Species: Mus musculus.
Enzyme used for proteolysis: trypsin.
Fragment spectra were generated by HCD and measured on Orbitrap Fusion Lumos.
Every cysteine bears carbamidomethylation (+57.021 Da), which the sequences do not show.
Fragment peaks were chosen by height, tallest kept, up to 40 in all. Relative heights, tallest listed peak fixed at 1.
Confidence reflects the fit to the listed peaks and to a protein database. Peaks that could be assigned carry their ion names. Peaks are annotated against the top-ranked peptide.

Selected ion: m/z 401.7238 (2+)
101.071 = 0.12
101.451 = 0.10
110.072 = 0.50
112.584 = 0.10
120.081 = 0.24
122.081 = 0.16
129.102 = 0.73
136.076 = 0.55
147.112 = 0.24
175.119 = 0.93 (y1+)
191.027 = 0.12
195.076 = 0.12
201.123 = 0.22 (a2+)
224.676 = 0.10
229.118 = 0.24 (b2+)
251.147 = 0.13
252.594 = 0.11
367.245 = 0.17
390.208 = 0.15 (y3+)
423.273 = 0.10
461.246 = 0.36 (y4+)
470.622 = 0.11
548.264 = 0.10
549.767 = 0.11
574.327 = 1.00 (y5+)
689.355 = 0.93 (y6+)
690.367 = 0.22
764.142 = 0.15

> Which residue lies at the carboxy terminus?
R (arginine).

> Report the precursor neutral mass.
With 1.00728 as the proton mass, (m/z − 1.00728) × 2 = 801.433 Da.

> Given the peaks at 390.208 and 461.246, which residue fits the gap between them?
They sit 71.038 apart, and that matches alanine (A) (residue mass 71.037).

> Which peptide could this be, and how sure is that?
IDIANTR
ID confidence: 0.95
Other possibilities: n/a

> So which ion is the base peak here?
m/z 574.327 is labelled y5+, which refers to the last 5 residues (IANTR), charge 1+.